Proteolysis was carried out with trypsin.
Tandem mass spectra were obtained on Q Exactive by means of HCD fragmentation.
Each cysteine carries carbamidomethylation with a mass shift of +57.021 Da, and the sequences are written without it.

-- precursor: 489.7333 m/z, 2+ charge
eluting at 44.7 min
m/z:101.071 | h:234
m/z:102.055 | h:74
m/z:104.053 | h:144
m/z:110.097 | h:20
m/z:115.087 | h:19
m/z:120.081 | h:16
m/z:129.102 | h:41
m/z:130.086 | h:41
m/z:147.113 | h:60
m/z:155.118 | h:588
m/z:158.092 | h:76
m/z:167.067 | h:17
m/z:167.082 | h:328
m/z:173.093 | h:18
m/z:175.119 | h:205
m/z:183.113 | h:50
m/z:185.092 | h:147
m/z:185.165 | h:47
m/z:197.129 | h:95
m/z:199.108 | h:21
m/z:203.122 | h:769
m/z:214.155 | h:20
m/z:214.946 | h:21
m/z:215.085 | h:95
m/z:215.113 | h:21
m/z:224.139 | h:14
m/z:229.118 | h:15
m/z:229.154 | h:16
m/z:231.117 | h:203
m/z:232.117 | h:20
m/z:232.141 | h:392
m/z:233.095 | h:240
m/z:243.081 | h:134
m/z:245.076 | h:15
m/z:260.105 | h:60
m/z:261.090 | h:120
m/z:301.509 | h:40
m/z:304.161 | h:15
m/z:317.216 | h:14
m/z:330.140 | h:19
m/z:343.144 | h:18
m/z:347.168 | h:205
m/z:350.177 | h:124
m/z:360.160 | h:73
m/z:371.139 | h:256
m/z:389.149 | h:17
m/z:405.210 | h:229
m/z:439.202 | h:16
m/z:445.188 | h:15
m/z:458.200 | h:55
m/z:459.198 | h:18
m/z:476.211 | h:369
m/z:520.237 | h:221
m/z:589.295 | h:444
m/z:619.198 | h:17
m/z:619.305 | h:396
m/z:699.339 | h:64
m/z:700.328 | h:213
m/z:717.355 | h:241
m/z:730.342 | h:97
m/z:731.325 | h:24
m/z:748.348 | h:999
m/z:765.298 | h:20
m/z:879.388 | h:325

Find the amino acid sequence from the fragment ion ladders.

Neutral mass 977.452 Da (precursor m/z 489.7333, 2+).

From a start of water plus a proton (19.018), the y ions read from the C-terminal end:
y1 175.119: +156.101 = R
y2 304.161: +129.042 = E
y3 405.210: +101.049 = T
y4 520.237: +115.027 = D
y5 619.305: +99.068 = V
y6 748.348: +129.043 = E
y7 879.388: +131.040 = M
Between the last y ion and the whole peptide (MH+): 99.07 = V

The b series is read from the N-terminus and starts from a proton (1.007):
b2 231.117: +230.110 = possibly E + T, or M + V
b3 360.160: +129.043 = E

The matching sequence is VMEVDTER, which has a calculated mass of 977.449 Da.

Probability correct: 99%
Peak annotations:
m/z 102.055: imm. E
m/z 104.053: imm. M
m/z 158.092: y1-NH3
m/z 175.119: y1
m/z 203.122: a2
m/z 229.118: internal EV
m/z 231.117: b2
m/z 233.095: internal ME-CO
m/z 243.081: internal ME-H2O
m/z 261.090: internal ME
m/z 304.161: y2
m/z 360.160: b3
m/z 405.210: y3
m/z 520.237: y4
m/z 619.305: y5
m/z 730.342: y6-H2O
m/z 731.325: y6-NH3
m/z 748.348: y6
m/z 879.388: y7